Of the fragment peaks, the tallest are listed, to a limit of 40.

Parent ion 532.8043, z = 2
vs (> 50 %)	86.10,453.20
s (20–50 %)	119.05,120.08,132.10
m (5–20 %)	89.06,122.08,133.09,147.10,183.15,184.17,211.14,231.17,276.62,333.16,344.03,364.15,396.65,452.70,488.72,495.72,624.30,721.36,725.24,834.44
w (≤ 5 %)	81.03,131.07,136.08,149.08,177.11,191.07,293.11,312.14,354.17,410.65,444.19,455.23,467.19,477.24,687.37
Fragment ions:
y(1) +L: 132.10
y(2) +V: 231.17
b(2) +YE: 293.11
b(3) +A: 364.15
b(4) +L: 477.24
b(5) +F: 624.30
b(6) +P: 721.36
b(7) +L: 834.44
L/I immonium: 86.10
F immonium: 120.08
Y immonium: 136.08
Best match: YEALFPLVL
Estimated probability: 99%
Calculated monoisotopic mass: 1063.5954 Da
Mass error: -1.3 ppm
Share of listed intensity explained: 34%
Backbone bonds with an ion: 7 of 8
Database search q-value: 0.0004
Protein match: GPI ethanolamine phosphate transferase 1 (PIGN, O95427)
Precursor neutral mass: 1063.594 Da

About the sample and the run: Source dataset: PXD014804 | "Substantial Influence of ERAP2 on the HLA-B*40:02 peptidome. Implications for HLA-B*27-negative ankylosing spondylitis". organism=Homo sapiens. HLA class I peptides immunopurified from 1x10^9 cells with W6/32 antibody, eluted with 1% TFA, 5 kDa filtered; Reprosil C18-Aqua capillary column, 180 min 7-40% acetonitrile gradient, Q Exactive Plus data-dependent MS/MS. Sample conditions: strain: HMy2.C1R transfected with HLA-B*40:02; material: B lymphoblastoid cells; extract: HLA class I-bound peptides (W6/32 immunoaffinity, acid elution). The peptides went into the measurement without being digested by a protease. Peptide fragmentation: HCD.